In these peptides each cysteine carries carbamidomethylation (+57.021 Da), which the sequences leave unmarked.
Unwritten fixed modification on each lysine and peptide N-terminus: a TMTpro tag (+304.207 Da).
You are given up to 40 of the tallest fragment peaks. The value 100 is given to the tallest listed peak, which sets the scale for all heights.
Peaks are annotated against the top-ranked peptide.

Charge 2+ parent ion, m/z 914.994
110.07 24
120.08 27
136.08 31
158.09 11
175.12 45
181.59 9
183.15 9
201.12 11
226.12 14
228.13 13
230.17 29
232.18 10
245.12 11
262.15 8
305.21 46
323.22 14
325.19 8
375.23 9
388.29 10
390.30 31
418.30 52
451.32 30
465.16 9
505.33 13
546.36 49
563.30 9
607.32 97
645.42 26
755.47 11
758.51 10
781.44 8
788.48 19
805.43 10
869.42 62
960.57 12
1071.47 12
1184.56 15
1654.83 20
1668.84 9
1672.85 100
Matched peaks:
175.12: y1
262.15: y2
375.23: y3
607.32: y5
869.42: y7
1071.47: y9
1184.56: y10
418.30: b1
546.36: b2
645.42: b3
758.51: b4
960.57: b6
158.09: y1-NH3
245.12: y2-NH3
390.30: a1
201.12: int(IS)
228.13: int(QV)
465.16: int(SDFD)
120.08: imm. F
305.21: whole tag
Shortlist:
1. LQVISDFDMTLSR, 0.99
Chemical formula: C74[13C]7H134N18[15N]2O25S | Theoretical neutral mass: 1827.9725 Da | Source protein: 7-methylguanosine phosphate-specific 5'-nucleotidase (Nt5c3b, Q3UFY7) | Precursor neutral mass: 1827.973 Da | Residues the ladder does not order: S5-D6, F7-D8, M9-T10

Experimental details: Biological source: Mus musculus. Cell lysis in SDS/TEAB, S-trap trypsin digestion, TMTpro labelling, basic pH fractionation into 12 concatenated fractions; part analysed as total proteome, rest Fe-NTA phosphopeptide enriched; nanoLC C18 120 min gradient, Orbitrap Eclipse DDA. The sample: material: chondrocytes; extract: total protein (unenriched); fraction: 10. Proteolytic enzyme: trypsin.